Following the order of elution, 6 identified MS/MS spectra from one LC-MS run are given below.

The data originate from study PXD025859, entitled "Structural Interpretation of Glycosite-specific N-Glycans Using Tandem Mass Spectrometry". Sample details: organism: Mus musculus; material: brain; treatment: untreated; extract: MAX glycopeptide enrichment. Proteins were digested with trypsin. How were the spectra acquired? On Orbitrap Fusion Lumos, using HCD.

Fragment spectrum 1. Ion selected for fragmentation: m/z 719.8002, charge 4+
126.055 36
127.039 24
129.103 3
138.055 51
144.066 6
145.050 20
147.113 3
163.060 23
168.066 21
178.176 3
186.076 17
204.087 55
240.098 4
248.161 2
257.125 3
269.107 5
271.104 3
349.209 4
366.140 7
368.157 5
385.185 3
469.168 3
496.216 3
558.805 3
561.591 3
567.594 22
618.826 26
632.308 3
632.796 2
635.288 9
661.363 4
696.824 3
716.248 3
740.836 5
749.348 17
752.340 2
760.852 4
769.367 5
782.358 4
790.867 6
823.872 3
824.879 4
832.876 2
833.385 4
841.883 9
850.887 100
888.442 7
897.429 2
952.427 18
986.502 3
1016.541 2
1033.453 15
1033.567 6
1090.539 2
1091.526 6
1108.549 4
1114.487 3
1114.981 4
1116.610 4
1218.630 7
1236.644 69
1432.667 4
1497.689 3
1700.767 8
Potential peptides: {"HMN[Glycan:HexNAc2Hex6]ETSHTQGSLR": "90%"}
Peak labels:
126.055 36 ?
127.039 24 ?
129.103 3 ?
138.055 51 oxonium HexNAc fragment
144.066 6 oxonium HexNAc fragment
145.050 20 ?
147.113 3 ?
163.060 23 ?
168.066 21 oxonium HexNAc-2H2O
178.176 3 ?
186.076 17 oxonium HexNAc-H2O
204.087 55 oxonium HexNAc
240.098 4 ?
248.161 2 ?
257.125 3 ?
269.107 5 b2
271.104 3 ?
349.209 4 ?
366.140 7 oxonium HexHexNAc
368.157 5 ?
385.185 3 ?
469.168 3 ?
496.216 3 ?
558.805 3 ?
561.591 3 ?
567.594 22 Y1+++
618.826 26 ?
632.308 3 ?
632.796 2 ?
635.288 9 Y2+++
661.363 4 y6
696.824 3 ?
716.248 3 ?
740.836 5 ?
749.348 17 Y0++
752.340 2 ?
760.852 4 ?
769.367 5 ?
782.358 4 ?
790.867 6 ?
823.872 3 ?
824.879 4 ?
832.876 2 ?
833.385 4 ?
841.883 9 ?
850.887 100 Y1++
888.442 7 ?
897.429 2 ?
952.427 18 Y2++
986.502 3 y9
1016.541 2 ?
1033.453 15 Y3++
1033.567 6 ?
1090.539 2 ?
1091.526 6 ?
1108.549 4 ?
1114.487 3 Y4++
1114.981 4 Y4++ iso1
1116.610 4 ?
1218.630 7 ?
1236.644 69 ?
1432.667 4 ?
1497.689 3 Y0
1700.767 8 Y1

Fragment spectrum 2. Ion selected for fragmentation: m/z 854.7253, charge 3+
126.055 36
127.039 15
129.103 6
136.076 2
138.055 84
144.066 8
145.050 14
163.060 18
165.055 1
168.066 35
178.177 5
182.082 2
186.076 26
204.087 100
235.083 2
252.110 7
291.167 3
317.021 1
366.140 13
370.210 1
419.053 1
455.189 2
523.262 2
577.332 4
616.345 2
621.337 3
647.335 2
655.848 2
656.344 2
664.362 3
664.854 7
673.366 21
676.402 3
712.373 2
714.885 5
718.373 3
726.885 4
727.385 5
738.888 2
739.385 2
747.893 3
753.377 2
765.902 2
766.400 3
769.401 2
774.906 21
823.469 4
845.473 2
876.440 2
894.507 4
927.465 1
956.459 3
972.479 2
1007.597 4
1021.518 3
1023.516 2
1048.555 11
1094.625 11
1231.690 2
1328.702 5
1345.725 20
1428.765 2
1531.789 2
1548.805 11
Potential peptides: {"N[Glycan:HexNAc2Hex5]HSLAFVGTKSGK": "90%"}
Peak labels:
126.055 36 ?
127.039 15 ?
129.103 6 y1-H2O
136.076 2 ?
138.055 84 oxonium HexNAc fragment
144.066 8 oxonium HexNAc fragment
145.050 14 ?
163.060 18 ?
165.055 1 ?
168.066 35 oxonium HexNAc-2H2O
178.177 5 ?
182.082 2 ?
186.076 26 oxonium HexNAc-H2O
204.087 100 oxonium HexNAc
235.083 2 b2-NH3
252.110 7 b2
291.167 3 y3
317.021 1 ?
366.140 13 oxonium HexHexNAc
370.210 1 ?
419.053 1 ?
455.189 2 ?
523.262 2 b5
577.332 4 y6
616.345 2 y12++
621.337 3 ?
647.335 2 ?
655.848 2 ?
656.344 2 ?
664.362 3 ?
664.854 7 ?
673.366 21 Y0++
676.402 3 y7
712.373 2 ?
714.885 5 ?
718.373 3 ?
726.885 4 ?
727.385 5 ?
738.888 2 ?
739.385 2 ?
747.893 3 ?
753.377 2 ?
765.902 2 ?
766.400 3 ?
769.401 2 b7
774.906 21 Y1++
823.469 4 y8
845.473 2 ?
876.440 2 Y2++
894.507 4 y9
927.465 1 b9
956.459 3 ?
972.479 2 ?
1007.597 4 y10
1021.518 3 ?
1023.516 2 ?
1048.555 11 ?
1094.625 11 y11
1231.690 2 y12
1328.702 5 ?
1345.725 20 Y0
1428.765 2 ?
1531.789 2 ?
1548.805 11 Y1

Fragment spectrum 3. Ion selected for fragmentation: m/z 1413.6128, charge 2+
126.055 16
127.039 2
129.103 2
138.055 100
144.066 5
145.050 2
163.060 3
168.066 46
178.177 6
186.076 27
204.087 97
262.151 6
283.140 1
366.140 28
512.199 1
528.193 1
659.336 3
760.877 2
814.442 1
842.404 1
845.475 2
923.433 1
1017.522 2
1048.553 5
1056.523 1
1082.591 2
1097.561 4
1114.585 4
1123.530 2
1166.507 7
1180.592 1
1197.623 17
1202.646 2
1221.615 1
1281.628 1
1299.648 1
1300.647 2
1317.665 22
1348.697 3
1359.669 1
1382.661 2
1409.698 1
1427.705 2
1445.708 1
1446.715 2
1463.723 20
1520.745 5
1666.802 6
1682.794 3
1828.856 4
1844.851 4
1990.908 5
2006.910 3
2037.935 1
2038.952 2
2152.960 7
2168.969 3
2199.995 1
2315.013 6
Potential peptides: {"DGKPLLNDSR plus an N-glycan near 1712 Da; its composition is open": "90%"}
Peak labels:
126.055 16 ?
127.039 2 ?
129.103 2 ?
138.055 100 oxonium HexNAc fragment
144.066 5 oxonium HexNAc fragment
145.050 2 ?
163.060 3 ?
168.066 46 oxonium HexNAc-2H2O
178.177 6 ?
186.076 27 oxonium HexNAc-H2O
204.087 97 oxonium HexNAc
262.151 6 y2
283.140 1 b3-H2O
366.140 28 oxonium HexHexNAc
512.199 1 oxonium HexHexNAcFuc
528.193 1 oxonium Hex2HexNAc
659.336 3 Y1++
760.877 2 Y2++
814.442 1 y7
842.404 1 ?
845.475 2 ?
923.433 1 b9-NH3
1017.522 2 ?
1048.553 5 ?
1056.523 1 ?
1082.591 2 ?
1097.561 4 ?
1114.585 4 Y0
1123.530 2 ?
1166.507 7 ?
1180.592 1 ?
1197.623 17 ?
1202.646 2 ?
1221.615 1 ?
1281.628 1 ?
1299.648 1 ?
1300.647 2 ?
1317.665 22 Y1
1348.697 3 ?
1359.669 1 ?
1382.661 2 ?
1409.698 1 ?
1427.705 2 ?
1445.708 1 ?
1446.715 2 ?
1463.723 20 Y1+Fuc
1520.745 5 Y2
1666.802 6 Y2+Fuc
1682.794 3 Y3
1828.856 4 ?
1844.851 4 Y4
1990.908 5 ?
2006.910 3 Y5
2037.935 1 ?
2038.952 2 ?
2152.960 7 ?
2168.969 3 ?
2199.995 1 ?
2315.013 6 ?

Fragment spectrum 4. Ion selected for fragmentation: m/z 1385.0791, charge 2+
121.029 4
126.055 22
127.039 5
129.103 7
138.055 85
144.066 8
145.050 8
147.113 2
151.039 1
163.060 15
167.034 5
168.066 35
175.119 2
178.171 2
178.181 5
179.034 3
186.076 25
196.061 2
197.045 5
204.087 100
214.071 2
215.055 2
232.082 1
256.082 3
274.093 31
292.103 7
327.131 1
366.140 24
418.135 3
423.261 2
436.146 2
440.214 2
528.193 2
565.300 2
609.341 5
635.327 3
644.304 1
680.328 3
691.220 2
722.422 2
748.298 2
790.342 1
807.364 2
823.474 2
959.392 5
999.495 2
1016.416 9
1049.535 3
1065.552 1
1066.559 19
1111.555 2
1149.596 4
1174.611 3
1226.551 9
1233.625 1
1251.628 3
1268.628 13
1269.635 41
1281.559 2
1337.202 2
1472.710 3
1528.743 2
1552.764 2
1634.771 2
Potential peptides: {"NETIWYLK, glycosylated (about 1703 Da of glycan, composition uncertain)": "90%"}
Peak labels:
121.029 4 ?
126.055 22 ?
127.039 5 ?
129.103 7 y1-H2O
138.055 85 oxonium HexNAc fragment
144.066 8 oxonium HexNAc fragment
145.050 8 ?
147.113 2 y1
151.039 1 ?
163.060 15 ?
167.034 5 ?
168.066 35 oxonium HexNAc-2H2O
175.119 2 ?
178.171 2 ?
178.181 5 ?
179.034 3 ?
186.076 25 oxonium HexNAc-H2O
196.061 2 ?
197.045 5 ?
204.087 100 oxonium HexNAc
214.071 2 ?
215.055 2 ?
232.082 1 ?
256.082 3 ?
274.093 31 ?
292.103 7 ?
327.131 1 b3-H2O
366.140 24 oxonium HexHexNAc
418.135 3 ?
423.261 2 y3
436.146 2 ?
440.214 2 b4-H2O
528.193 2 oxonium Hex2HexNAc
565.300 2 ?
609.341 5 y4
635.327 3 Y1++
644.304 1 b5
680.328 3 ?
691.220 2 ?
722.422 2 y5
748.298 2 ?
790.342 1 b6-NH3
807.364 2 b6
823.474 2 y6
959.392 5 ?
999.495 2 ?
1016.416 9 ?
1049.535 3 ?
1065.552 1 ?
1066.559 19 Y0
1111.555 2 ?
1149.596 4 ?
1174.611 3 ?
1226.551 9 ?
1233.625 1 ?
1251.628 3 ?
1268.628 13 ?
1269.635 41 Y1
1281.559 2 ?
1337.202 2 ?
1472.710 3 Y2
1528.743 2 ?
1552.764 2 ?
1634.771 2 Y3

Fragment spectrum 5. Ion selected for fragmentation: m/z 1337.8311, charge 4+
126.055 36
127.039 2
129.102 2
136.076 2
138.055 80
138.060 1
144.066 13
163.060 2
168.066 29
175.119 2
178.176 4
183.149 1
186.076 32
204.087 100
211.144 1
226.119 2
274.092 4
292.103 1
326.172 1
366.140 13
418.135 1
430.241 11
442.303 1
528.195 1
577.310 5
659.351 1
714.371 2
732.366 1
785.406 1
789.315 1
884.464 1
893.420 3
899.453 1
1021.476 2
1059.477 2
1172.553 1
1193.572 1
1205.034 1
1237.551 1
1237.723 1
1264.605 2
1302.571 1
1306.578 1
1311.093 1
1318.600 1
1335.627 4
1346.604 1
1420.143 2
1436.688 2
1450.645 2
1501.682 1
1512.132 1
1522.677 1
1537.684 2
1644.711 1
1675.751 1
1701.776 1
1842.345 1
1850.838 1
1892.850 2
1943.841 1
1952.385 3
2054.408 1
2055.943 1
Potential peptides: {"VSMGQNGDLYFANVLTSDNHSDYIC[Carbamidomethyl]NAHFPGTR carrying about 1648 Da of N-glycan of unsettled composition": "90%"}
Peak labels:
126.055 36 ?
127.039 2 ?
129.102 2 ?
136.076 2 imm. Y
138.055 80 oxonium HexNAc fragment
138.060 1 ?
144.066 13 oxonium HexNAc fragment
163.060 2 ?
168.066 29 oxonium HexNAc-2H2O
175.119 2 y1
178.176 4 ?
183.149 1 ?
186.076 32 oxonium HexNAc-H2O
204.087 100 oxonium HexNAc
211.144 1 ?
226.119 2 ?
274.092 4 ?
292.103 1 ?
326.172 1 ?
366.140 13 oxonium HexHexNAc
418.135 1 ?
430.241 11 y4
442.303 1 ?
528.195 1 oxonium Hex2HexNAc
577.310 5 y5
659.351 1 ?
714.371 2 y6
732.366 1 ?
785.406 1 y7
789.315 1 b8
884.464 1 ?
893.420 3 ?
899.453 1 y8
1021.476 2 ?
1059.477 2 y9
1172.553 1 y10
1193.572 1 ?
1205.034 1 ?
1237.551 1 ?
1237.723 1 ?
1264.605 2 ?
1302.571 1 ?
1306.578 1 ?
1311.093 1 ?
1318.600 1 y23++
1335.627 4 y11
1346.604 1 ?
1420.143 2 ?
1436.688 2 ?
1450.645 2 y12
1501.682 1 ?
1512.132 1 ?
1522.677 1 ?
1537.684 2 y13
1644.711 1 ?
1675.751 1 ?
1701.776 1 ?
1842.345 1 ?
1850.838 1 Y0++
1892.850 2 ?
1943.841 1 ?
1952.385 3 Y1++
2054.408 1 ?
2055.943 1 ?

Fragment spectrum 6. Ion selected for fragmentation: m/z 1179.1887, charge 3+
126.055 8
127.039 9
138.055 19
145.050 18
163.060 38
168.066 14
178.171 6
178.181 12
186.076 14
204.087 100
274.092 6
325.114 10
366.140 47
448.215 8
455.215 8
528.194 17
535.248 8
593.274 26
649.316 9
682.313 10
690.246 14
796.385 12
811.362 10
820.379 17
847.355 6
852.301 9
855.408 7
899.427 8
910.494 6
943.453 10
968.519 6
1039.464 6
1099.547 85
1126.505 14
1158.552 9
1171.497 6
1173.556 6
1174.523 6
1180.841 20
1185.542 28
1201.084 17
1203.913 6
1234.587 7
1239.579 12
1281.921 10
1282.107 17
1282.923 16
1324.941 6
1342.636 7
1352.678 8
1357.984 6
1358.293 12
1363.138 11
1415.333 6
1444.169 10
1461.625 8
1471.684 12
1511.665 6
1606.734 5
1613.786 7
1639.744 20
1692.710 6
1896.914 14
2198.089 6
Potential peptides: {"TNN[Glycan:HexNAc2Hex7]ISILLSDLEFSDTGR": "90%"}
Peak labels:
126.055 8 ?
127.039 9 ?
138.055 19 oxonium HexNAc fragment
145.050 18 ?
163.060 38 ?
168.066 14 oxonium HexNAc-2H2O
178.171 6 ?
178.181 12 ?
186.076 14 oxonium HexNAc-H2O
204.087 100 oxonium HexNAc
274.092 6 ?
325.114 10 ?
366.140 47 oxonium HexHexNAc
448.215 8 y4
455.215 8 ?
528.194 17 oxonium Hex2HexNAc
535.248 8 y5
593.274 26 ?
649.316 9 ?
682.313 10 y6
690.246 14 ?
796.385 12 ?
811.362 10 y7
820.379 17 ?
847.355 6 ?
852.301 9 ?
855.408 7 ?
899.427 8 ?
910.494 6 ?
943.453 10 ?
968.519 6 ?
1039.464 6 y9
1099.547 85 Y1++
1126.505 14 y10
1158.552 9 ?
1171.497 6 ?
1173.556 6 ?
1174.523 6 ?
1180.841 20 ?
1185.542 28 ?
1201.084 17 Y2++
1203.913 6 ?
1234.587 7 ?
1239.579 12 y11
1281.921 10 ?
1282.107 17 Y3++
1282.923 16 ?
1324.941 6 ?
1342.636 7 ?
1352.678 8 y12
1357.984 6 ?
1358.293 12 ?
1363.138 11 Y4++
1415.333 6 ?
1444.169 10 Y5++
1461.625 8 ?
1471.684 12 ?
1511.665 6 ?
1606.734 5 ?
1613.786 7 ?
1639.744 20 ?
1692.710 6 ?
1896.914 14 ?
2198.089 6 Y1